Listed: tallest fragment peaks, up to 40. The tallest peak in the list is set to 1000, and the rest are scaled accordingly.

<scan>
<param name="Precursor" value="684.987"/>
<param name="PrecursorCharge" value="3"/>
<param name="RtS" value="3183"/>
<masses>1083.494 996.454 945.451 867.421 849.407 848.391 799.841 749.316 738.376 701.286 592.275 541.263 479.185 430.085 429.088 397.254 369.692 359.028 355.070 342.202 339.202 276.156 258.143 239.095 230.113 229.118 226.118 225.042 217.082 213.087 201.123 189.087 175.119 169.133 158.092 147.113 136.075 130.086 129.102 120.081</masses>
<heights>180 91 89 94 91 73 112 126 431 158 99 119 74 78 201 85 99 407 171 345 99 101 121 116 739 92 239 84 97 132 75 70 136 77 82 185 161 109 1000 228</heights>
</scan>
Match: GVPQLSDC[Carbamidomethyl]LSEEPEDHIK
Estimated probability: 0.90
PTMs: carbamidomethylation on C8 | Elemental formula: C86H137N23O33S | Calculated mass: 2051.9470 Da | Matched intensity: 41% | Backbone bonds with an ion: 6 of 17 | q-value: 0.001 | Protein: Sperm-associated antigen 6 (Spag6, Q3V0U9) | Observed mass: 2051.939 Da | Residues whose order the peaks leave open: G1-L9, P13-D15, H16-I17
Fragment assignments: a2 129.102; y6 738.376; y1 147.113; y9 1083.494; int(PQLSDC[Carbamidomethyl]) 701.286; int(PQLSD) 541.263; y1-NH3 130.086; int(PQL) 339.202; int(PEDHI) 592.275; y6^2+ 369.692; y7 867.421; y8 996.454; y7-H2O 849.407; y3 397.254; int(PEDH) 479.185

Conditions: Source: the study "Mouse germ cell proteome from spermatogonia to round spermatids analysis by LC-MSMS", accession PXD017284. Biological source: Mus musculus. The sample: material: male germ cells; time: round spermatids; fraction: fraction 1. Digest: trypsin. For these measurements the instrument was Q Exactive HF and fragmentation was done by HCD.